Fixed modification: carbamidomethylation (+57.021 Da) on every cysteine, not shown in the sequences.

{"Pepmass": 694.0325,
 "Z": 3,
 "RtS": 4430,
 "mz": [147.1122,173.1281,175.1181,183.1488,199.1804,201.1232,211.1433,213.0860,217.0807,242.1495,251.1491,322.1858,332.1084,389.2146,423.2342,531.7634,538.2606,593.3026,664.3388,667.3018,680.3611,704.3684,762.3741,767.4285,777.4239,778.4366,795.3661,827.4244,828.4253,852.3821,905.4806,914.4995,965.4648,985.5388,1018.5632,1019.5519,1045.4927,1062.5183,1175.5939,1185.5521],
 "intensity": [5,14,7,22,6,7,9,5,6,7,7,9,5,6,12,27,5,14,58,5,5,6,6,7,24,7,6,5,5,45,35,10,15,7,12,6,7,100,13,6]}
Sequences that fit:
1) LHAN[Deamidated]GVAIQLPIGQEDTFR (prob. 0.95)
Modifications: deamidation on N4
Chemical formula: C92H146N26O29
Calculated mass: 2079.0749 Da
Error: +0.4 ppm
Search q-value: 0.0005
Precursor neutral mass: 2079.076 Da
Assignments: 175.12: y1, 183.15: int. LP-CO, 211.14: int. LP, 217.08: int. DT, 242.15: int. IQ, 251.15: b2, 322.19: b3, 389.21: b8++, 423.23: y3, 531.76: y9++, 538.26: y4, 593.30: b6, 664.34: b7, 667.30: y5, 777.42: b8, 795.37: y6, 852.38: y7, 905.48: b9, 965.46: y8, 1018.56: b10, 1045.49: y9-NH3, 1062.52: y9, 1175.59: y10

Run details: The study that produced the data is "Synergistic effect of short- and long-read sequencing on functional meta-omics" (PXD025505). Experimental condition: organism: human gut metagenome; material: feces; clinical group: healthy; extract: protein fraction from sequential DNA/RNA/protein extraction, in-gel tryptic digest. Protein cleavage by trypsin. The experiment used Q Exactive HF as its mass spectrometer.